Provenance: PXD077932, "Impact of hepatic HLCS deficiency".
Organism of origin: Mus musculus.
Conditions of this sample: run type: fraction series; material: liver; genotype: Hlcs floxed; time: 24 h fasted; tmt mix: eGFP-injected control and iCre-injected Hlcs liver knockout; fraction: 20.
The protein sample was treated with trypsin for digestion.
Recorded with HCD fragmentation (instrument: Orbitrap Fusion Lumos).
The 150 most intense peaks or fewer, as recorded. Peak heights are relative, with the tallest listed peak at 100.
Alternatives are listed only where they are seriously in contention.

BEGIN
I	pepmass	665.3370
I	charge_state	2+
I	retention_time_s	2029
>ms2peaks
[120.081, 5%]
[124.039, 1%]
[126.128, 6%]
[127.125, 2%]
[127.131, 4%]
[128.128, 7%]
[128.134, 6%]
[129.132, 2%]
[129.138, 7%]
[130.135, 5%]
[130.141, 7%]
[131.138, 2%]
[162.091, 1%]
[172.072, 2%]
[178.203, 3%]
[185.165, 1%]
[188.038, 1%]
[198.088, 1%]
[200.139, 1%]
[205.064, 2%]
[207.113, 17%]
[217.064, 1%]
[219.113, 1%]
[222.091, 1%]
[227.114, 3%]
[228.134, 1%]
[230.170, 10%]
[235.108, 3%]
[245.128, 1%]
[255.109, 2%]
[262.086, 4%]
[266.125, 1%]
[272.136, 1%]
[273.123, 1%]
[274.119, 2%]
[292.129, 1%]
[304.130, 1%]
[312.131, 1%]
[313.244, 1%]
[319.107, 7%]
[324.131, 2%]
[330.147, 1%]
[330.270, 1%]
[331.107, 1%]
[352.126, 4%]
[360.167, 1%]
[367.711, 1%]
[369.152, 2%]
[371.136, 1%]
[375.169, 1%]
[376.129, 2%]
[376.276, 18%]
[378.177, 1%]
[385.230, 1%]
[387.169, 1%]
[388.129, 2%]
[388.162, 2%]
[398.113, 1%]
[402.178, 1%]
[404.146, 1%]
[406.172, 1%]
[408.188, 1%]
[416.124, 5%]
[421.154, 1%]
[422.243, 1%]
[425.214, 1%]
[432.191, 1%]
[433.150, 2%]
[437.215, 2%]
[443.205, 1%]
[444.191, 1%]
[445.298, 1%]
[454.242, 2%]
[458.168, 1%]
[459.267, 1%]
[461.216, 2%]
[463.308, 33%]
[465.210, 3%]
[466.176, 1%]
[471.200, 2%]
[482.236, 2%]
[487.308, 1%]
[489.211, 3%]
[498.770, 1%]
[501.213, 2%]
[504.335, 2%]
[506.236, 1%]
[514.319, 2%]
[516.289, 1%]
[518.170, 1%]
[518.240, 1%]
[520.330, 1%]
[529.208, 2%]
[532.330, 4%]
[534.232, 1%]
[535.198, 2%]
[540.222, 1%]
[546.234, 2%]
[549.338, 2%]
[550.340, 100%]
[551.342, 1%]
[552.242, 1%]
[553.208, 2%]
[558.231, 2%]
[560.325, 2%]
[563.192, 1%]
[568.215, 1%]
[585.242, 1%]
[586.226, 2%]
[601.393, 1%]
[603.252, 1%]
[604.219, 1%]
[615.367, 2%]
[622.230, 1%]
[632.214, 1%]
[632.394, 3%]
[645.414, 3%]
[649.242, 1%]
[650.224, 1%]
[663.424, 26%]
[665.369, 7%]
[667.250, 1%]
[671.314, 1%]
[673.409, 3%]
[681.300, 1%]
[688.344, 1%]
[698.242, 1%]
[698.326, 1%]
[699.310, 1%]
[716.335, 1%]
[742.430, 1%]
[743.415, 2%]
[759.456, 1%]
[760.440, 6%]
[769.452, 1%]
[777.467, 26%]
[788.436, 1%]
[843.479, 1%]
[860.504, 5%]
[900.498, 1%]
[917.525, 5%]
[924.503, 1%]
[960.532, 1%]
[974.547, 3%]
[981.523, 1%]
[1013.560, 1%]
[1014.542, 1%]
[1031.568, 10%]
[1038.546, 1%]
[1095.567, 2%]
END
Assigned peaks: imm. F = 120.081, reporter = 126.128, reporter = 127.125, reporter = 127.131, reporter = 128.128, reporter = 128.134, reporter = 129.132, reporter = 129.138, reporter = 130.135, reporter = 130.141, reporter = 131.138, int(GGG) = 172.072, int(NL-CO) = 200.139, int(GM[Oxidation]) = 205.064, a2 = 207.113, int(NL) = 228.134, intact tag = 230.170, b2 = 235.108, int(M[Oxidation]N) = 262.086, b3-H2O = 274.119, b3 = 292.129, int(GM[Oxidation]N) = 319.107, int(M[Oxidation]NL) = 375.169, int(GGM[Oxidation]N) = 376.129, y1 = 376.276, a5 = 378.177, b5-H2O = 388.162, b5 = 406.172, int(GM[Oxidation]NL) = 432.191, y2-H2O = 445.298, y6-NH3++ = 454.242, y2 = 463.308, b6-CH4SO = 489.211, y3-H2O = 532.330, b6-H2O = 535.198, y3 = 550.340, y3 iso1 = 551.342, b6 = 553.208, b7-CH4SO = 603.252, y4-H2O = 645.414, b7-H2O = 649.242, b7-NH3 = 650.224, y4 = 663.424, b7 = 667.250, b8-CH4SO = 716.335, y5-H2O = 759.456, y5-NH3 = 760.440, y5 = 777.467, y6-CH4SO = 860.504, y7-CH4SO = 917.525, y6 = 924.503, y8-CH4SO = 974.547, y7 = 981.523, y9-CH4SO = 1031.568, y8 = 1038.546, y9 = 1095.567
Best match: SFGGGM[Oxidation]NLSSK[TMT6plex] 0.99
Elemental formula: C53[13C]4H93N14[15N]O19S; Monoisotopic mass: 1328.6597 Da; Matched intensity: 75%; Protein's organism: Mus musculus